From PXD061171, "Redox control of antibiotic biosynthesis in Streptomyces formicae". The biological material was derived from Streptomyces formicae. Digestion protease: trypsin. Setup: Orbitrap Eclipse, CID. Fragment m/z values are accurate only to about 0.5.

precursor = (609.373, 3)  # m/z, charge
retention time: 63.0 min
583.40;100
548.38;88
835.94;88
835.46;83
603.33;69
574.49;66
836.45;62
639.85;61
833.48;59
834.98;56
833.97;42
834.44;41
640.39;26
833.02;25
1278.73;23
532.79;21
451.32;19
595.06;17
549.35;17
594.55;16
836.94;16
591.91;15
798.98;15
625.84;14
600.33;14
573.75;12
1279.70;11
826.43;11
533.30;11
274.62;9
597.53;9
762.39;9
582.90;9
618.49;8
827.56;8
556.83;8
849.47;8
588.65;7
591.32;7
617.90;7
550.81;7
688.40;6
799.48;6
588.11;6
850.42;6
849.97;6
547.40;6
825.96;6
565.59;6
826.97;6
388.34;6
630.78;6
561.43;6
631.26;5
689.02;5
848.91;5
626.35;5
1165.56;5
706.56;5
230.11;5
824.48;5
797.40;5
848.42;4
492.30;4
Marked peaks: 451.32 = y1, 548.38 = y2, 274.62 = y2++, 762.39 = y4, 574.49 = b2, 532.79 = b6++, 1165.56 = b7, 583.40 = b7++, 1278.73 = b8, 639.85 = b8++, 688.40 = b9++, 617.90 = y8-H2O++, 603.33 = precursor-H2O+++, 549.35 = y2 13C, 1279.70 = b8 13C
Peptide candidates: {"[+304.2071]-LRPYTETLPK[+304.2071]": "99%"}
Molecular formula: C72[13C]14H142N16[15N]4O22; Calculated monoisotopic mass: 1825.0959 Da; Matched intensity: 39%; Bonds covered: 5 of 9; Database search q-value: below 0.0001; From protein: Putative nucleotide sugar-1-phosphate transferase (KY5_7127, A0A291QL22); Organism: Streptomyces formicae; Measured neutral mass: 1825.097 Da